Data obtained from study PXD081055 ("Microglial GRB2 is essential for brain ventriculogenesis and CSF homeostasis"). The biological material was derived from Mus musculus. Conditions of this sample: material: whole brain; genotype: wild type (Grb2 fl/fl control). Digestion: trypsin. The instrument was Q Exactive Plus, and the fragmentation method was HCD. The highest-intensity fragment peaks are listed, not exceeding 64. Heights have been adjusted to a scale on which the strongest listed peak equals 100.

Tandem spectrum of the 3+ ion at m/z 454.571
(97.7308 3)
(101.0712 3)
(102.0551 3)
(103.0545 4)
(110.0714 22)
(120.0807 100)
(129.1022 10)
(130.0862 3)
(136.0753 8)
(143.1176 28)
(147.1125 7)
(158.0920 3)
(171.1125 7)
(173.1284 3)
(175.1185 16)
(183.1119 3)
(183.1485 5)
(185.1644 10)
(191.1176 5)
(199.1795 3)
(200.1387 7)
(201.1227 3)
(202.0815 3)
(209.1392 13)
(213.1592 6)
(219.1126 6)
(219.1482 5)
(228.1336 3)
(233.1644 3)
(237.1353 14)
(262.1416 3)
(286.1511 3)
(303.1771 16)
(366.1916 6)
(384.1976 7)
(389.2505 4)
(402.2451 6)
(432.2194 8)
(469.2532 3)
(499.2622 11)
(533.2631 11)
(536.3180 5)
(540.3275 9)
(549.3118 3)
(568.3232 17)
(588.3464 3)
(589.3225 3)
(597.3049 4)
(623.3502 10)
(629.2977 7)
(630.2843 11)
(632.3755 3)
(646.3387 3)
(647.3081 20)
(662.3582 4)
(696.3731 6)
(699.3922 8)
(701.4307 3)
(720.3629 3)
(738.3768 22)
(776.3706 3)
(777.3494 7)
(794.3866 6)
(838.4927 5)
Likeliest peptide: HVFAIFNTEQR
Estimated confidence: tentative
Runners-up: HVFALFNTEQR - tentative
The sequence fits with Ile and with Leu.
Observed mass: 1360.691 Da
Assignments for the leading candidate: 120.0807 -> imm(F), 110.0714 -> imm(H), 647.3081 -> y5, 568.3232 -> b5, 175.1185 -> y1, 303.1771 -> y2, 237.1353 -> b2, 209.1392 -> a2, 630.2843 -> y5-NH3, 533.2631 -> y4, 540.3275 -> a5, 432.2194 -> y3, 777.3494 -> y6-NH3, 384.1976 -> b3, 629.2977 -> y5-H2O, 219.1126 -> FA internal, 794.3866 -> y6, 366.1916 -> b3-H2O, 191.1176 -> FA-CO internal, 286.1511 -> y2-NH3, 158.0920 -> y1-NH3, 101.0712 -> imm(Q), 102.0551 -> imm(E), 776.3706 -> y6-H2O